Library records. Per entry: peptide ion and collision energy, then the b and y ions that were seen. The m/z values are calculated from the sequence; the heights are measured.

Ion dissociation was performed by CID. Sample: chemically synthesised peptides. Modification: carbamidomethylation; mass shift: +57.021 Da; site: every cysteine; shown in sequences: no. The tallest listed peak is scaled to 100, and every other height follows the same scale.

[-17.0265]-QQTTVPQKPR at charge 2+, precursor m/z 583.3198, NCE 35
240.0979 = 2 (b2)
272.1717 = 4 (y2)
313.1927 = 2 (y5(2+))
341.1456 = 1 (b3)
362.7269 = 1 (y6(2+))
400.2667 = 3 (y3)
442.1932 = 6 (b4)
463.7745 = 4 (y8(2+))
528.3253 = 1 (y4)
541.2617 = 2 (b5)
625.3780 = 100 (y5)
724.4464 = 6 (y6)
825.4941 = 2 (y7)

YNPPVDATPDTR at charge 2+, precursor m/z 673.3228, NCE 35
276.1666 = 9 (y2)
278.1135 = 3 (b2)
488.2463 = 3 (y4)
534.7697 = 100 (y10(2+))
589.2940 = 2 (y5)
591.7911 = 1 (y11(2+))
660.3311 = 2 (y6)
775.3581 = 2 (y7)
858.3992 = 2 (b8)
971.4792 = 5 (y9)
1068.5320 = 8 (y10)
1070.4789 = 3 (b10)

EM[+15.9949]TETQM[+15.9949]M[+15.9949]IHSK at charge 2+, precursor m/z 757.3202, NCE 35
234.1448 = 12 (y2)
277.0853 = 6 (b2)
371.2037 = 25 (y3)
378.1329 = 6 (b3)
484.2878 = 12 (y4)
504.2361 = 6 (y8(2+))
507.1755 = 6 (b4)
568.7574 = 12 (y9(2+))
619.2812 = 31 (y10(2+))
631.3232 = 19 (y5)
684.2675 = 100 (b11(2+))
692.7989 = 62 (y11(2+))
736.2818 = 6 (b6)
778.3586 = 31 (y6)
906.4172 = 31 (y7)
1007.4648 = 56 (y8)
1136.5074 = 12 (y9)
1143.4366 = 12 (b9)
1237.5552 = 25 (y10)
1280.4956 = 25 (b10)

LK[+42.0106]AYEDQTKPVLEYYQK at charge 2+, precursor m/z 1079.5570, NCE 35
355.2340 = 7 (b3)
438.2347 = 7 (y3)
518.2973 = 3 (b4)
584.3240 = 2 (y9(2+))
601.2980 = 20 (y4)
647.3399 = 4 (b5)
698.8772 = 1 (y11(2+))
730.3406 = 15 (y5)
756.3907 = 3 (y12(2+))
762.3668 = 9 (b6)
779.4116 = 3 (b13(2+))
820.9119 = 3 (y13(2+))
843.4247 = 16 (y6)
860.9432 = 2 (b14(2+))
890.4254 = 6 (b7)
902.4436 = 13 (y14(2+))
937.9622 = 27 (y15(2+))
942.4931 = 4 (y7)
991.4731 = 10 (b8)
1006.5042 = 3 (b16(2+))
1023.0150 = 8 (y16(2+))
1039.5459 = 100 (y8)
1119.5681 = 9 (b9)
1167.6409 = 20 (y9)
1216.6208 = 1 (b10)
1268.6885 = 17 (y10)
1315.6892 = 10 (b11)
1396.7471 = 18 (y11)
1428.7733 = 9 (b12)
1511.7740 = 20 (y12)
1557.8159 = 14 (b13)
1640.8167 = 11 (y13)
1720.8793 = 7 (b14)
1803.8800 = 7 (y14)
1874.9171 = 10 (y15)
1883.9425 = 6 (b15)

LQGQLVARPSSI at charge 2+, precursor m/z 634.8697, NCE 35
219.1339 = 2 (y2)
242.1499 = 2 (b2)
299.1714 = 2 (b3)
403.2187 = 61 (y4)
427.2299 = 3 (b4)
433.7640 = 2 (b8(2+))
482.2903 = 2 (b9(2+))
514.2984 = 2 (y10(2+))
525.8063 = 3 (b10(2+))
540.3140 = 11 (b5)
559.3198 = 28 (y5)
569.3224 = 23 (b11(2+))
578.3276 = 5 (y11(2+))
630.3569 = 3 (y6)
710.4196 = 16 (b7)
729.4254 = 21 (y7)
842.5094 = 11 (y8)
866.5207 = 100 (b8)
970.5680 = 2 (y9)
1027.5895 = 4 (y10)
1050.6055 = 2 (b10)

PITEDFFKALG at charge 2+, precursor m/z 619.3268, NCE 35
189.1234 = 3 (y2)
211.1441 = 17 (b2)
260.1605 = 4 (y3)
268.1656 = 1 (y5(2+))
312.1918 = 14 (b3)
341.6998 = 4 (y6(2+))
388.2554 = 13 (y4)
399.2133 = 3 (y7(2+))
441.2344 = 17 (b4)
463.7346 = 6 (y8(2+))
489.7502 = 10 (b8(2+))
514.2584 = 37 (y9(2+))
525.2687 = 100 (b9(2+))
535.3239 = 24 (y5)
556.2613 = 46 (b5)
570.8004 = 17 (y10(2+))
581.8108 = 70 (b10(2+))
682.3923 = 21 (y6)
703.3297 = 26 (b6)
797.4192 = 34 (y7)
850.3981 = 40 (b7)
926.4618 = 19 (y8)
978.4931 = 37 (b8)
1027.5095 = 100 (y9)
1049.5303 = 40 (b9)
1140.5935 = 6 (y10)

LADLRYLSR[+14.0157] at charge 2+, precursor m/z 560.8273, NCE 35
189.1346 = 2 (y1)
300.1554 = 3 (b3)
366.7056 = 2 (b6(2+))
389.2507 = 1 (y3)
411.2532 = 100 (y6(2+))
413.2395 = 10 (b4)
468.7667 = 4 (y7(2+))
504.2853 = 1 (y8(2+))
552.3140 = 14 (y4)
845.4880 = 2 (b7)
932.5200 = 3 (b8)